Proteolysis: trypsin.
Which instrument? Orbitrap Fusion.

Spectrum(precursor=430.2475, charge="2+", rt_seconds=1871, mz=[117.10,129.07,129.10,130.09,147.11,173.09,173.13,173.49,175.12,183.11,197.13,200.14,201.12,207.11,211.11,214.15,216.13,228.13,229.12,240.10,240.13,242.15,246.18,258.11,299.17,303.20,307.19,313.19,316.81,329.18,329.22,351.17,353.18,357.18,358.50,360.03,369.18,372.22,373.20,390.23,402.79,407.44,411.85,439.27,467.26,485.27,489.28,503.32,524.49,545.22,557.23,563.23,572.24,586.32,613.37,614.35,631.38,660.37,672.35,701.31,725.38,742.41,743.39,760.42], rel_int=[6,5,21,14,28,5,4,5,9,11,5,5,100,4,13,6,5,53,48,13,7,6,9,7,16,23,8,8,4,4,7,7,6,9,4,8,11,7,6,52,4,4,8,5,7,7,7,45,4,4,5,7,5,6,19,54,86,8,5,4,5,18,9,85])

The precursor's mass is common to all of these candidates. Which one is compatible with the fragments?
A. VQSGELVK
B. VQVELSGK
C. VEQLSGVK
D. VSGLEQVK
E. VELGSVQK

VEQLSGVK, candidate C. Match counts for b and y ions: 4 for A, 3 for B, 9 for C, 3 for D and 4 for E.

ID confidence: 99%
Matched peaks: 129.10 y1-H2O; 130.09 y1-NH3; 147.11 y1; 201.12 a2; 211.11 b2-H2O; 214.15 int(QL-CO); 229.12 b2; 240.10 int(EQ-H2O); 242.15 int(QL); 246.18 y2; 258.11 int(EQ); 303.20 y3; 307.19 y6-H2O++; 329.18 a3; 357.18 b3; 372.22 y4-H2O; 390.23 y4; 503.32 y5; 613.37 y6-H2O; 614.35 y6-NH3; 631.38 y6; 742.41 y7-H2O; 743.39 y7-NH3; 760.42 y7